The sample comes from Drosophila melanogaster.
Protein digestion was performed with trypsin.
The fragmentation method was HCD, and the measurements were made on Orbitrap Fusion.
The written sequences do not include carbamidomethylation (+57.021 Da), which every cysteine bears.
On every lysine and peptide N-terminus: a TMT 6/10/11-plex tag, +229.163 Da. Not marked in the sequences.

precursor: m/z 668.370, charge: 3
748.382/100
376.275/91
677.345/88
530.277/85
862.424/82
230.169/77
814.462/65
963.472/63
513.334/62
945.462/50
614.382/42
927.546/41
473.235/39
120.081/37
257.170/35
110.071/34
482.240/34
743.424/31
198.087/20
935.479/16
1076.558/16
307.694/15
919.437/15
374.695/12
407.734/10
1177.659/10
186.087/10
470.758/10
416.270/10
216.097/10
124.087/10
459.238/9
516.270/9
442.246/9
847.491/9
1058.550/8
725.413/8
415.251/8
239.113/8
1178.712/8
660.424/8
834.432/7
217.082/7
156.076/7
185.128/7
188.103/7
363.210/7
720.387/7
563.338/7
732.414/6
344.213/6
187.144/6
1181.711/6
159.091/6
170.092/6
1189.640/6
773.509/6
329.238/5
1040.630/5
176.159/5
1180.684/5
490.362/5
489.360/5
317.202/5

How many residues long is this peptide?
14 residues long.

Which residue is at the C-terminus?
Lysine, symbol K.

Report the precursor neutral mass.
Applying (m/z − 1.00728) × 3 yields 2002.088 Da.

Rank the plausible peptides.
NADFANTIIAETHK - very strong

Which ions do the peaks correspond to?
H immonium at 110.071, F immonium at 120.081, internal-IA at 185.128, internal-AN at 186.087, internal-NT-CO at 188.103, internal-NT-H2O at 198.087, internal-NT at 216.097, cleaved tag at 230.169, internal-TH at 239.113, y2(2+) at 257.170, y3(2+) at 307.694, b1 at 344.213, y4-H2O(2+) at 363.210, y1 at 376.275, y5(2+) at 407.734, b2 at 415.251, y2 at 513.334, b3 at 530.277, y3 at 614.382, b4 at 677.345, a5 at 720.387, y4-H2O at 725.413, y4 at 743.424, b5 at 748.382, y5 at 814.462, a6 at 834.432, b6 at 862.424, y6 at 927.546, a7 at 935.479, b7-H2O at 945.462, b7 at 963.472, y7 at 1040.630, b8-H2O at 1058.550, b8 at 1076.558, b9 at 1189.640

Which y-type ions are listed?
y1, y2, y3, y4, y5, y6 and y7.

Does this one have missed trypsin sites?
It has none.